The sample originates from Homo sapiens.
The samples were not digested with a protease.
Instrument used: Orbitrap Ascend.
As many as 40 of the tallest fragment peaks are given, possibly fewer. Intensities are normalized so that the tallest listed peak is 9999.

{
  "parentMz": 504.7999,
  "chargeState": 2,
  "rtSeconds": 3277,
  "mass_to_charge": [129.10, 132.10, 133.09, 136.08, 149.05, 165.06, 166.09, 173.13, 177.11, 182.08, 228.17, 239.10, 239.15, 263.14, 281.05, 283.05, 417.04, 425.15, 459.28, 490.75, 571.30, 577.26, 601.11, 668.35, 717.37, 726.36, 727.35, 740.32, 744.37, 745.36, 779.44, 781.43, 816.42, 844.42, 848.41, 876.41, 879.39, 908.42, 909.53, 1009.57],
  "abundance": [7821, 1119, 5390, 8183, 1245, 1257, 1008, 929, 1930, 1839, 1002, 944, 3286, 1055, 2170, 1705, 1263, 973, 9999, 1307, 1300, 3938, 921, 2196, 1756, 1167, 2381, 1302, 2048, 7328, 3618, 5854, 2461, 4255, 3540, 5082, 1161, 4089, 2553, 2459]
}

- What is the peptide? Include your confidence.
  VKLAKMVGY
Confidence: 99%

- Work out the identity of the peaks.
  136.08: imm. Y
182.08: y1
228.17: b2
239.10: y2
668.35: y6
781.43: y7
909.53: y8

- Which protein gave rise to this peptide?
  Acetyl-CoA carboxylase 1 (ACACA, Q13085), residues 409 to 417.

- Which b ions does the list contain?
  b2.